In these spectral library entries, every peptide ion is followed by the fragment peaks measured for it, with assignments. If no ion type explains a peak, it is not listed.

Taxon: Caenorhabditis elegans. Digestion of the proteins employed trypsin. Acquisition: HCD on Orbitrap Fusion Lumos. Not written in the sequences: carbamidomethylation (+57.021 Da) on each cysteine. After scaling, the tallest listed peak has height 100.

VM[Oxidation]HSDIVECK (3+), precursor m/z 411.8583
129.10 ... 33 = y1-H2O
130.09 ... 21 = y1-NH3
147.11 ... 76 = y1
285.10 ... 13 = int(M[Oxidation]H)
289.13 ... 13 = y2-H2O
290.08 ... 15 = int(EC)
293.62 ... 32 = b5++
307.15 ... 100 = y2
320.17 ... 15 = b3-CH4SO
340.13 ... 42 = int(HSD)
384.18 ... 13 = b3
418.18 ... 86 = y3-H2O
436.19 ... 46 = y3
487.17 ... 27 = int(M[Oxidation]HSD)
522.24 ... 31 = b5-CH4SO
535.26 ... 56 = y4
586.23 ... 77 = b5
648.34 ... 13 = y5
671.33 ... 12 = a6
699.32 ... 22 = b6
850.41 ... 16 = y7
Confidence in the match: 99%

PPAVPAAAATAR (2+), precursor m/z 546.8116
141.10 ... 2 = int(PA-CO)
169.10 ... 14 = int(PA)
175.12 ... 4 = y1
195.11 ... 3 = b2
266.15 ... 11 = b3
268.17 ... 13 = int(PAV)
337.23 ... 16 = a4
364.71 ... 8 = y8++
365.22 ... 23 = b4
414.24 ... 3 = y9++
498.29 ... 9 = y11++
560.32 ... 3 = y6
631.35 ... 4 = y7
710.40 ... 2 = y8-H2O
711.39 ... 2 = y8-NH3
728.41 ... 100 = y8
827.48 ... 6 = y9
898.51 ... 13 = y10
995.57 ... 20 = y11
Confidence in the match: 99%

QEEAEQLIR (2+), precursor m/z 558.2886
175.12 ... 30 = y1
201.09 ... 7 = int(EA)
230.11 ... 10 = a2
240.10 ... 13 = b2-H2O
241.08 ... 28 = b2-NH3
258.11 ... 9 = b2
288.20 ... 15 = y2
369.14 ... 8 = b3-H2O
370.13 ... 20 = b3-NH3
401.29 ... 17 = y3
440.18 ... 7 = b4-H2O
441.16 ... 9 = b4-NH3
529.35 ... 33 = y4
549.29 ... 100 = parent-H2O++
569.22 ... 8 = b5-H2O
658.39 ... 34 = y5
729.43 ... 45 = y6
840.46 ... 11 = y7-H2O
858.47 ... 57 = y7
987.52 ... 12 = y8
Confidence in the match: 99%

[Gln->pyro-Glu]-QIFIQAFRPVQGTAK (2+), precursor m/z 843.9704
120.08 ... 46 = F immonium
129.10 ... 33 = y1-H2O
147.11 ... 38 = y1
218.15 ... 53 = y2
372.20 ... 61 = b3
376.22 ... 29 = y4
457.28 ... 35 = a4
485.28 ... 42 = b4
487.26 ... 23 = y5-NH3
658.38 ... 23 = y12++
684.37 ... 22 = b6
700.41 ... 33 = y7
834.97 ... 25 = parent-H2O++
835.47 ... 38 = parent-H2O++ isotope
856.51 ... 30 = y8
987.55 ... 61 = b8
1003.58 ... 39 = y9
1074.62 ... 75 = y10
1183.67 ... 23 = b10
1184.67 ... 43 = y11-H2O
1185.65 ... 45 = y11-NH3
1202.67 ... 100 = y11
1311.72 ... 26 = b11
1540.84 ... 26 = b14
1541.85 ... 28 = b14 isotope
Confidence in the match: 99%

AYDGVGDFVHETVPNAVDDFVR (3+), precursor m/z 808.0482
136.08 ... 28 = Y immonium
175.12 ... 16 = y1
207.11 ... 48 = a2
235.11 ... 14 = b2
421.26 ... 15 = y3
516.76 ... 14 = y9++
536.28 ... 15 = y4
651.31 ... 19 = y5
749.87 ... 13 = y13++
821.42 ... 15 = y7
935.47 ... 20 = y8
1032.52 ... 100 = y9
1094.52 ... 13 = y20++
1131.58 ... 13 = y10
1232.63 ... 19 = y11
1273.56 ... 11 = b12-H2O
1361.68 ... 23 = y12
1498.72 ... 18 = y13
Confidence in the match: 99%

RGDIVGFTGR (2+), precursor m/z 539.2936
158.09 ... 6 = y1-NH3
175.12 ... 14 = y1
215.12 ... 7 = y2-NH3
232.14 ... 5 = y2
312.13 ... 5 = b3-NH3
329.16 ... 28 = b3
530.78 ... 100 = parent-NH3++
537.28 ... 8 = y5
541.31 ... 7 = b5
598.33 ... 8 = b6
636.34 ... 9 = y6
745.40 ... 17 = b7
749.43 ... 38 = y7
846.45 ... 11 = b8
864.46 ... 6 = y8
903.47 ... 12 = b9
921.48 ... 23 = y9
Confidence in the match: 99%